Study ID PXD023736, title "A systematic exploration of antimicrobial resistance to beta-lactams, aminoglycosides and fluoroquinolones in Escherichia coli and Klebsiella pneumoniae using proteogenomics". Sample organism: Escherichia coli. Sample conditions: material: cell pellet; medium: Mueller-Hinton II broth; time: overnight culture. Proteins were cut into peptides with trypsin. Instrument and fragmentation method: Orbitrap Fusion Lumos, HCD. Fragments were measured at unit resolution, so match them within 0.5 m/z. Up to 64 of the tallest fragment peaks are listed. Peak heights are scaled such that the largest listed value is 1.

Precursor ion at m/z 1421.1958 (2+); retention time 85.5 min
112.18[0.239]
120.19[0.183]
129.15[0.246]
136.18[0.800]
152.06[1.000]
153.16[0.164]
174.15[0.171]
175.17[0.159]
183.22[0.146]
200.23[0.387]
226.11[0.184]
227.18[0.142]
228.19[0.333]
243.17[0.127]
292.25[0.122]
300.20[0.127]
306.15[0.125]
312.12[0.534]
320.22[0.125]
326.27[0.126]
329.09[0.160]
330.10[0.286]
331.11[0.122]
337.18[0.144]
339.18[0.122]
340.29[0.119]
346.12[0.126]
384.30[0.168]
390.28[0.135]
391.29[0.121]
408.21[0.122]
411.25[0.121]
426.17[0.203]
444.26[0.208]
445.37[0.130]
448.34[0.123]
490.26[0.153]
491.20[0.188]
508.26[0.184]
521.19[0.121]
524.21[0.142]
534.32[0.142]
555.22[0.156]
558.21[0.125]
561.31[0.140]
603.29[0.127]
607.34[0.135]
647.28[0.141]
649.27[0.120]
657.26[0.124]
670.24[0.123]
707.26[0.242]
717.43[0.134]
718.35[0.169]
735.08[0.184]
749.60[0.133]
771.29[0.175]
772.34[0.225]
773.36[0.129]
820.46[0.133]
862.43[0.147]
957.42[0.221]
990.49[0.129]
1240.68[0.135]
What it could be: unknown
Precursor neutral mass: 2840.377 Da